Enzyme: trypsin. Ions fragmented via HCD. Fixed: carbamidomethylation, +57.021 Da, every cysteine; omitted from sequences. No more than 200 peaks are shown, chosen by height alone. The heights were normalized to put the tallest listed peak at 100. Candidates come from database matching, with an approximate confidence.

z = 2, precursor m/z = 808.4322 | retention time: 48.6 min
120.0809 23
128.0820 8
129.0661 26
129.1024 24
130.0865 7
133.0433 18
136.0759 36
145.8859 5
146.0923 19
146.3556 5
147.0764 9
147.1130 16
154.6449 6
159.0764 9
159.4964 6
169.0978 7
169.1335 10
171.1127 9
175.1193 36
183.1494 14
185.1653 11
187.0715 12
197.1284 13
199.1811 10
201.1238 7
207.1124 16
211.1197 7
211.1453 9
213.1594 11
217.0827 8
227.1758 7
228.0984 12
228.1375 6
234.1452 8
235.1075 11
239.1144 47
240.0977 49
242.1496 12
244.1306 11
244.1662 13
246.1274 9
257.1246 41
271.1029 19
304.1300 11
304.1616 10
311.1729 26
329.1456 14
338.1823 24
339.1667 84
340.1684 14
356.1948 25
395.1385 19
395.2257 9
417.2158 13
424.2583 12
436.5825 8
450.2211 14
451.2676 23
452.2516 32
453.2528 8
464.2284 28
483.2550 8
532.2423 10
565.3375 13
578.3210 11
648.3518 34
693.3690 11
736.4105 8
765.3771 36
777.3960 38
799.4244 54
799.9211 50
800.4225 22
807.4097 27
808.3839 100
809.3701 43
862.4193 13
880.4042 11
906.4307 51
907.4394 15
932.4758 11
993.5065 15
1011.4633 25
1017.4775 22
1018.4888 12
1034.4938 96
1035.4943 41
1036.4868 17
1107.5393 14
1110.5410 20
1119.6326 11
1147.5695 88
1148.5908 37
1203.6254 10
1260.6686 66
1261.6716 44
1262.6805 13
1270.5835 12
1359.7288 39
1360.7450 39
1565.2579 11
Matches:
1. QQVLLQEEALGTMR [0.99]
Chemical formula: C68H118N20O23S
Error: +6.1 ppm
Share of listed intensity explained: 53%
Cleavages seen: 9 of 13
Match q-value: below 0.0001
Fragment annotation:
y(1)	175.1193
y(4)	464.2284
y(6)	648.3518
y(7)	777.3960
y(8)	906.4307
y(9)	1034.4938
y(10)	1147.5695
y(11)	1260.6686
y(12)	1359.7288
b(2)	257.1246
b(3)	356.1948
y(9)-NH3	1017.4775
b(2)-H2O	239.1144
b(2)-NH3	240.0977
b(3)-H2O	338.1823
b(3)-NH3	339.1667
b(4)-H2O	451.2676
b(4)-NH3	452.2516
b(5)-NH3	565.3375
parent-H2O²⁺	799.4244
int GT	159.0764
int LG	171.1127
int VL-CO	185.1653
int LL-CO	199.1811
int VL	213.1594
int LL	227.1758
int LQ	242.1496
b(3)-NH3+i	340.1684
b(4)-NH3+i	453.2528
parent-H2O²⁺+i	799.9211
parent-H2O²⁺+2i	800.4225
y(8)+i	907.4394
y(9)-NH3+i	1018.4888
y(9)+i	1035.4943
y(11)+i	1261.6716
y(11)+2i	1262.6805